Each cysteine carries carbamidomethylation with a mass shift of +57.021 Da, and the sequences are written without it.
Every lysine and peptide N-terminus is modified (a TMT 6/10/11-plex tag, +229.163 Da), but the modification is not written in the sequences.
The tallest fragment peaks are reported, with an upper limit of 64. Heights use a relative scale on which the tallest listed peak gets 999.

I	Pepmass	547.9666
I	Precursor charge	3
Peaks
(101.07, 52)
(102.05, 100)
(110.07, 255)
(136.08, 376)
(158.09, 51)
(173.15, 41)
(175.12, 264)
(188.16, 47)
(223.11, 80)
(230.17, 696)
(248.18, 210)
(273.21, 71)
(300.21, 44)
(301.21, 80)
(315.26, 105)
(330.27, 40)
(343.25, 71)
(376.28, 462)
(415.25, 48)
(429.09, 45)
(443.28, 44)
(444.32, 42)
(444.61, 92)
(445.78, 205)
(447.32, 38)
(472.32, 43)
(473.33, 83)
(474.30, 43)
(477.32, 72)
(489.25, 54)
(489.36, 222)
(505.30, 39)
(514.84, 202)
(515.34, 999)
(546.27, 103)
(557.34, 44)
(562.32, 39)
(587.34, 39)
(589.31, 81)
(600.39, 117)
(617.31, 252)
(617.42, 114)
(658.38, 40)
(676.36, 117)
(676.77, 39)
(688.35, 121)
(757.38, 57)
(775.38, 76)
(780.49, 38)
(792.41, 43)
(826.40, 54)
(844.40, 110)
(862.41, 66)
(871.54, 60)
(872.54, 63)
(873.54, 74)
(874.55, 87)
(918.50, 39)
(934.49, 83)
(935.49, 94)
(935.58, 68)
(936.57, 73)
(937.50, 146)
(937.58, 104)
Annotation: 101.07 imm Q; 136.08 imm Y; 230.17 cleaved tag; 376.28 y(1); 489.25 b(3); 489.36 y(2); 546.27 b(4); 589.31 a(5); 600.39 y(3)-NH3; 617.31 b(5); 617.42 y(3); 688.35 b(6); 775.38 b(7); 844.40 b(8)-H2O; 862.41 b(8)
Proposed peptides:
1) GSDGAASSYQLK: firm
Modified residues: only the fixed ones
Calculated mass: 1640.8775 Da
Mass error: +0.3 ppm
Intensity explained: 37%
Bond coverage: 9 of 11
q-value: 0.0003
Observed mass: 1640.878 Da
Order not shown by the fragments: G1-D3

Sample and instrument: The biological source of the sample is Rattus norvegicus. Digest: trypsin. The experiment used LTQ Orbitrap Elite as its mass spectrometer.